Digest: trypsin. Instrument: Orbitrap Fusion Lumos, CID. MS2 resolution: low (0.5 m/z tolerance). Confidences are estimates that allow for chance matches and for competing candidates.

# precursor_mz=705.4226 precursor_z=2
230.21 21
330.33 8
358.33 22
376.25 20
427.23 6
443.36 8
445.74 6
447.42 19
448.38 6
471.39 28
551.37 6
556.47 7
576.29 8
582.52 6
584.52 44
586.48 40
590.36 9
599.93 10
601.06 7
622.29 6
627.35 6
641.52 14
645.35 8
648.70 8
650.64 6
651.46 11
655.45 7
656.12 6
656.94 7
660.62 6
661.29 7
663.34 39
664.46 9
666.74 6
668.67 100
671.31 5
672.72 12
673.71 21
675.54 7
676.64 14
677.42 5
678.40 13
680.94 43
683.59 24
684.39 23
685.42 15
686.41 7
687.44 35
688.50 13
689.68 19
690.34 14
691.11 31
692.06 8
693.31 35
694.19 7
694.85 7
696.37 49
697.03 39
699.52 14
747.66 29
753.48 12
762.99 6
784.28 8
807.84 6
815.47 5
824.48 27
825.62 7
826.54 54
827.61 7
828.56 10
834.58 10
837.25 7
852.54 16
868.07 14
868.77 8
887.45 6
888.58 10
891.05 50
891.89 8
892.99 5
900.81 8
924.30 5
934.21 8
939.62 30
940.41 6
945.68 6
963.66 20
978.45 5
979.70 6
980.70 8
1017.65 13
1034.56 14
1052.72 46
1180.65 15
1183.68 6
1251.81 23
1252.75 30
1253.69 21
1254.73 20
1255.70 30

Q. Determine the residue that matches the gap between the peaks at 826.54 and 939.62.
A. The distance between the peaks is 113.08, which fits the residue mass of leucine or isoleucine (L/I), 113.08.

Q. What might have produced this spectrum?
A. (tmt)-QLLYSEAK(tmt) - 0.99

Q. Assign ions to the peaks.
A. y1 = 376.25; y2 = 447.42; y4 = 663.34; y5 = 826.54; y6 = 939.62; y7 = 1052.72; b1 = 358.33; b2 = 471.39; b3 = 584.52; b4 = 747.66; b5 = 834.58; b6 = 963.66; b7 = 1034.56; b6-H2O = 945.68; b7-NH3 = 1017.65; a1 = 330.33; a2 = 443.36; a3 = 556.47; p-H2O 2+ = 696.37; y2 M+1 = 448.38; y4 M+1 = 664.46; y5 M+1 = 827.61

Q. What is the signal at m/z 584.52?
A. Identity of m/z 584.52: b3 - the first 3 residues (QLL), charge 1+.

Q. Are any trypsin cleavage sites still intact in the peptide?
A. No site was missed.